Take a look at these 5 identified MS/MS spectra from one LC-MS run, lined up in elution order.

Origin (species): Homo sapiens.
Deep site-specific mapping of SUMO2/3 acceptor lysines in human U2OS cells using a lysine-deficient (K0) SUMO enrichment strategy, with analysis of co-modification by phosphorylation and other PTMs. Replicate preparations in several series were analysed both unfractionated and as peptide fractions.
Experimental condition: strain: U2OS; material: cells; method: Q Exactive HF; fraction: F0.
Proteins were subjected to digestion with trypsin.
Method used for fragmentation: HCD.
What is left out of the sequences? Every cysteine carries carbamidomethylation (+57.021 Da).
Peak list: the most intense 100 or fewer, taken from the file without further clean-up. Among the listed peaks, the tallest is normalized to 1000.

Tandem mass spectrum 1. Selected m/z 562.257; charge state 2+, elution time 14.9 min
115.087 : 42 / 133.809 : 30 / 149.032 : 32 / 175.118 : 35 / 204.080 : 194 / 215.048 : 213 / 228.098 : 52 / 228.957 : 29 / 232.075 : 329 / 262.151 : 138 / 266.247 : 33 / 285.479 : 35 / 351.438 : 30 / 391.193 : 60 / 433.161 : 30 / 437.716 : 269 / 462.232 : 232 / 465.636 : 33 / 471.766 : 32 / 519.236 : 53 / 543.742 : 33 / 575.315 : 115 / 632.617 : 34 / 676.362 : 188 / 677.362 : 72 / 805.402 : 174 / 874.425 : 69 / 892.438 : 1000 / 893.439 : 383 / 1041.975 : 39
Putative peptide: ACSETLAESR (confidence 0.99)
Modifications: only the fixed ones | Precursor neutral mass: 1122.499 Da
Assigned peaks: y8 at 892.438; y8 isotope at 893.439; b2 at 232.075; y8-H2O 2+ at 437.716; y4 at 462.232; a2 at 204.080; y6 at 676.362; y7 at 805.402; y2 at 262.151; y5 at 575.315; y6 isotope at 677.362; y8-H2O at 874.425; y3 at 391.193; y1 at 175.118

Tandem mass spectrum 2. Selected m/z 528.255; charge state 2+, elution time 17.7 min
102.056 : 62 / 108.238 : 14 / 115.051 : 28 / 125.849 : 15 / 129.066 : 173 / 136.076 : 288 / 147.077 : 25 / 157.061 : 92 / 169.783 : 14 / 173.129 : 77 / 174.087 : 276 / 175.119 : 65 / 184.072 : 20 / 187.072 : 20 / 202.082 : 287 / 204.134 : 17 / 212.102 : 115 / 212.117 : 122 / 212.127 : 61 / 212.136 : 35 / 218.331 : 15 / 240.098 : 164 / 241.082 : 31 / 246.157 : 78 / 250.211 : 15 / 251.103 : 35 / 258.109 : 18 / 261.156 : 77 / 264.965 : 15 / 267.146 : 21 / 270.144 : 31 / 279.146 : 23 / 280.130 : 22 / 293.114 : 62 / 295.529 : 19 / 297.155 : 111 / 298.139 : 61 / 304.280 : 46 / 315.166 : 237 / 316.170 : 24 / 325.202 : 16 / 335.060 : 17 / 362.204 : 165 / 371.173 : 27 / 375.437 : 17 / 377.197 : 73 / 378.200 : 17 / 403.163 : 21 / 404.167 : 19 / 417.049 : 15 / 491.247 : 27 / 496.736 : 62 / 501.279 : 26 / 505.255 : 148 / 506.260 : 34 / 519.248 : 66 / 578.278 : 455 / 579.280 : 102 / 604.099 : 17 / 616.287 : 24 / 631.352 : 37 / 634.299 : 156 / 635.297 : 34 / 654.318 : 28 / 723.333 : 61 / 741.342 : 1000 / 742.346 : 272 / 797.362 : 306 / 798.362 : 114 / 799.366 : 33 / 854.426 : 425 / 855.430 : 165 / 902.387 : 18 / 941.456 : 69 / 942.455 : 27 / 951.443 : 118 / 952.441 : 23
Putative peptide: NSLYSETGGK (confidence 0.99)
Modifications: none | Precursor neutral mass: 1054.495 Da
Assigned peaks: y7 at 741.342; y6 at 578.278; y8 at 854.426; imm(Y) at 136.076; b2 at 202.082; a2 at 174.087; y7 isotope at 742.346; b3 at 315.166; y4 at 362.204; y8 isotope at 855.430; b3-H2O at 297.155; y6 isotope at 579.280; y3 at 261.156; y9 at 941.456; p-H2O 2+ at 519.248; imm(E) at 102.056; y7-H2O at 723.333; b3-NH3 at 298.139; int YS at 251.103; int GG at 115.051; y7 2+ at 371.173; y9 isotope at 942.455; y5 at 491.247; b3 isotope at 316.170; b2-H2O at 184.072; y2 at 204.134

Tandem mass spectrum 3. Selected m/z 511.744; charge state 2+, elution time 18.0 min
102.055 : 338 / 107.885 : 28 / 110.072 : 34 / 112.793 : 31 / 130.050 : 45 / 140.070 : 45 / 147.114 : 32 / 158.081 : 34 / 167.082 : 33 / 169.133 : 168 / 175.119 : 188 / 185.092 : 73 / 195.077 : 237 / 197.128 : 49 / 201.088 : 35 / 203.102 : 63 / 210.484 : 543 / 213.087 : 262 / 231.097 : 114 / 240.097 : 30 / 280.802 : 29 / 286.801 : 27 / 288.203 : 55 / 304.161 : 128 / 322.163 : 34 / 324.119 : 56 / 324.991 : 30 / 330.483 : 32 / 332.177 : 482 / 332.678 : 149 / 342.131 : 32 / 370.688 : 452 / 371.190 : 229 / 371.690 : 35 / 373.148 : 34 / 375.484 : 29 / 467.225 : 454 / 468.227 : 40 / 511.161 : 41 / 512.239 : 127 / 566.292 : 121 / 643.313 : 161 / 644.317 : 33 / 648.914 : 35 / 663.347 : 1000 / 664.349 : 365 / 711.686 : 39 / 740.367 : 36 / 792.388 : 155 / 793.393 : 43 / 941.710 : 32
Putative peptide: ETQ(+0.98)PVYER (confidence 0.99)
Modifications: deamidation on Q3 | Precursor neutral mass: 1021.473 Da
Assigned peaks: y5 at 663.347; y5 2+ at 332.177; y3 at 467.225; y5 isotope at 664.349; a1 at 102.055; b2-H2O at 213.087; y1 at 175.119; int PV-CO at 169.133; y6 at 792.388; y5 2+ isotope at 332.678; y2 at 304.161; y4 at 566.292; b2 at 231.097; a2 at 203.102; int PV at 197.128; y6 isotope at 793.393; y3 isotope at 468.227; b3-H2O at 342.131

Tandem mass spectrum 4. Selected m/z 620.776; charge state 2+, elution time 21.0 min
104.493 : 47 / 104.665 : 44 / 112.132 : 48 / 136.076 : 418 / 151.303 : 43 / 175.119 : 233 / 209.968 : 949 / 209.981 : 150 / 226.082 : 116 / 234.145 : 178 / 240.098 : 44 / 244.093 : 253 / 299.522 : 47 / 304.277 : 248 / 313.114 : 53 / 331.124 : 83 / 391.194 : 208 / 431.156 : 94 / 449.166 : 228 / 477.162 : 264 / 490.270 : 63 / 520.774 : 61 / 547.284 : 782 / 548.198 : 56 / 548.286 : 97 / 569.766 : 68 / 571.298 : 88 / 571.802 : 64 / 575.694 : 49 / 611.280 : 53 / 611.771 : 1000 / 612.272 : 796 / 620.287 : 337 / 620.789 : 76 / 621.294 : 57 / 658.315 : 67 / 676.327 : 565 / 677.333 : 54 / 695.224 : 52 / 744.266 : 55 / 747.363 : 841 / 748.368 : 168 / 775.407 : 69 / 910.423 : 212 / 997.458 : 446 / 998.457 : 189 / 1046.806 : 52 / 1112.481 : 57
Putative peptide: QDSYAEGVTDR (confidence 0.99)
Modifications: none | Precursor neutral mass: 1239.537 Da
Assigned peaks: p-H2O 2+ at 611.771; y7 at 747.363; p-H2O 2+ isotope at 612.272; y5 at 547.284; y6 at 676.327; y9 at 997.458; imm(Y) at 136.076; b4-NH3 at 477.162; b2 at 244.093; y1 at 175.119; y8 at 910.423; y3 at 391.194; y9 isotope at 998.457; y7 isotope at 748.368; b2-H2O at 226.082; y5 isotope at 548.286; b3 at 331.124; y6-H2O at 658.315; y10 at 1112.481; b5-NH3 at 548.198; y6 isotope at 677.333; b3-H2O at 313.114

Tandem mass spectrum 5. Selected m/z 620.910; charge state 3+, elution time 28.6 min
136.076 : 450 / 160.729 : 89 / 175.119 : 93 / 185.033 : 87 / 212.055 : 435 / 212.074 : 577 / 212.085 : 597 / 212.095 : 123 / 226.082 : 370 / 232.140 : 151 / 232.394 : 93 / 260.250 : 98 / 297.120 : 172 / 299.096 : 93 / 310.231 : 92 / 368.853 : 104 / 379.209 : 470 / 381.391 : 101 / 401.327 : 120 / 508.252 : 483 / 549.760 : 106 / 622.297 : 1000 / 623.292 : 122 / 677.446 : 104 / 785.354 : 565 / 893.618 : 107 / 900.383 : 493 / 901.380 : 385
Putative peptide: ENAEENNCDYNEFGR (confidence 0.90)
Modifications: only the fixed ones | Precursor neutral mass: 1859.708 Da
Assigned peaks: y6 at 785.354; y7 at 900.383; y4 at 508.252; y3 at 379.209; imm(Y) at 136.076; y7 isotope at 901.380; b2-H2O at 226.082; b3-H2O at 297.120; y2 at 232.140; y1 at 175.119